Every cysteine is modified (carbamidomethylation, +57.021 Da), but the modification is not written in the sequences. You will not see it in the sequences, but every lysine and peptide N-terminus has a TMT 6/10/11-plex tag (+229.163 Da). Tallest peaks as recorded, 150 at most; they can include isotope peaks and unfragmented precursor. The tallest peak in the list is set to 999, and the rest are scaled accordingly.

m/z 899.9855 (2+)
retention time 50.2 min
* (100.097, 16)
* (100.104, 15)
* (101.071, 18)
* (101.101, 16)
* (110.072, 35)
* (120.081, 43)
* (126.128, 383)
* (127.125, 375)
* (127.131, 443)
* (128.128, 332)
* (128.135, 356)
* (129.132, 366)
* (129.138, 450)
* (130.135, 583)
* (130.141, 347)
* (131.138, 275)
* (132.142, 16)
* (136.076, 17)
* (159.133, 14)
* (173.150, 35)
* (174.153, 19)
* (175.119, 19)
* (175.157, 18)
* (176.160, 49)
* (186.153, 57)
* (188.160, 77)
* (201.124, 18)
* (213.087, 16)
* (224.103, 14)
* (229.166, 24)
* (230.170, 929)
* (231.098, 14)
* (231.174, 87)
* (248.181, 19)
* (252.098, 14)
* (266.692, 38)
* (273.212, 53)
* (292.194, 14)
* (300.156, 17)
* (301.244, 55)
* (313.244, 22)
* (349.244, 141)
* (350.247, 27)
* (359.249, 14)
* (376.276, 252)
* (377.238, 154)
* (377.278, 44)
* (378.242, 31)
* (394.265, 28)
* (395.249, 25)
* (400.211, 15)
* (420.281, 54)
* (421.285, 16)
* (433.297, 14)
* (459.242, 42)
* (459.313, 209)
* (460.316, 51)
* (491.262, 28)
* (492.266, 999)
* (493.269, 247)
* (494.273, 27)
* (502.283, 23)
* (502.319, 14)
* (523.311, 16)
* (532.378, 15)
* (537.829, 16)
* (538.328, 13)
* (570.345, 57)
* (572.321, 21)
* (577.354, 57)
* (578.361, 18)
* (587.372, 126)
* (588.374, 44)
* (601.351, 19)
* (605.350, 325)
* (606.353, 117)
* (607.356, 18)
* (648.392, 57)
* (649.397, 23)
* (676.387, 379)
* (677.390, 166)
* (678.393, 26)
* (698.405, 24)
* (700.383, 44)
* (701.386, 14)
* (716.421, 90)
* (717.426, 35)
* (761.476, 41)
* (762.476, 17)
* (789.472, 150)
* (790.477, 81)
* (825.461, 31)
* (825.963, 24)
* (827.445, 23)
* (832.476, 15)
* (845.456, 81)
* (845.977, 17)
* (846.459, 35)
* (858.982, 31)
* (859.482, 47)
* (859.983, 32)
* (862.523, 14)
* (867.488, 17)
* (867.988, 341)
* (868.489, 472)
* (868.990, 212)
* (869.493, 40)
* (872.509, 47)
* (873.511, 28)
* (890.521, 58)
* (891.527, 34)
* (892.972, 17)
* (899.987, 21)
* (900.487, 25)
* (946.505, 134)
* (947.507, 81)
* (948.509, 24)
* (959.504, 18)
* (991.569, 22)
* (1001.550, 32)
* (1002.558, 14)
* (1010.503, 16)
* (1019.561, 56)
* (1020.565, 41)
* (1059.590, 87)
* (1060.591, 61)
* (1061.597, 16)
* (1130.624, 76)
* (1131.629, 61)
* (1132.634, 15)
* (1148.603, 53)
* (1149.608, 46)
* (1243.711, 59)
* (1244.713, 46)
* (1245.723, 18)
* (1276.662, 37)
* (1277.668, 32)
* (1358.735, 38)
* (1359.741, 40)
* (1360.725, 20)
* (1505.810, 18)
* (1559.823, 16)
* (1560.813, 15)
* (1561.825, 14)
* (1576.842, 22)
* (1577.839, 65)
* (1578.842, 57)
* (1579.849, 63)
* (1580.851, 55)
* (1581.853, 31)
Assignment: FDLALTEEQM(ox)K [very high]
Mods: oxidation on M10 | Formula: C74[13C]8H133N15[15N]2O25S | Monoisotopic mass: 1797.9588 Da | Error: -1.3 ppm | Explained intensity: 85% | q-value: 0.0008 | From protein: Large ribosomal subunit protein bL19m (Mrpl19, Q9D338) | Location: 245-255 | Species: Mus musculus | Observed mass: 1797.956 Da
Peak assignments: y1 = 376.28, y2 = 523.31, y6 = 1010.50, b1 = 377.24, b2 = 492.27, b3 = 605.35, b4 = 676.39, b5 = 789.47, b6 = 890.52, b7 = 1019.56, b8 = 1148.60, b9 = 1276.66, y1-NH3 = 359.25, y2-CH4SO = 459.31, y3-CH4SO = 587.37, y5-CH4SO = 845.46, y6-CH4SO = 946.51, y7-CH4SO = 1059.59, y8-CH4SO = 1130.62, y9-CH4SO = 1243.71, y10-CH4SO = 1358.74, b6-H2O = 872.51, b7-H2O = 1001.55, a1 = 349.24, a3 = 577.35, a4 = 648.39, a5 = 761.48, a6 = 862.52, a7 = 991.57, prec-CH4SO^2 = 867.99, prec^2 = 899.99, internal DLA = 300.16, Imm-Q = 101.07, Imm-F = 120.08, intact tag = 230.17, tag reporter = 126.13, tag reporter = 127.13, tag reporter = 127.13, tag reporter = 128.13, tag reporter = 128.14, tag reporter = 129.13, tag reporter = 129.14, tag reporter = 130.14, tag reporter = 130.14, tag reporter = 131.14, tag reporter+i = 132.14, intact tag+i = 231.17, a1+i = 350.25, y1+i = 377.28, b1+i = 378.24, y2-CH4SO+i = 460.32, b2+i = 493.27, b2+2i = 494.27, a3+i = 578.36, y3-CH4SO+i = 588.37, b3+i = 606.35, b3+2i = 607.36, a4+i = 649.40, b4+i = 677.39, b4+2i = 678.39, a5+i = 762.48, b5+i = 790.48, y5-CH4SO+i = 846.46, prec-CH4SO^2+i = 868.49, prec-CH4SO^2+2i = 868.99, prec-CH4SO^2+3i = 869.49, b6-H2O+i = 873.51, b6+i = 891.53, prec^2+i = 900.49, y6-CH4SO+i = 947.51, y6-CH4SO+2i = 948.51, b7-H2O+i = 1002.56, b7+i = 1020.57, y7-CH4SO+i = 1060.59, y7-CH4SO+2i = 1061.60, y8-CH4SO+i = 1131.63, y8-CH4SO+2i = 1132.63, b8+i = 1149.61, y9-CH4SO+i = 1244.71, y9-CH4SO+2i = 1245.72, b9+i = 1277.67, y10-CH4SO+i = 1359.74

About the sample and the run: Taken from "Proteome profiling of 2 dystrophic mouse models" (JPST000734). Sampled organism(s): Mus musculus. Sample details: strain: C57BL/6 background; material: tibialis anterior muscle; health: mixed: healthy and Duchenne muscular dystrophy models; time: 80 weeks of age; multiplexed genotypes: wild type, mdx, mdx52 (3 mice each); fraction: IEF fraction 25. Proteins were cut into peptides with trypsin. The peptide ions were fragmented by HCD; the mass spectrometer was Q Exactive.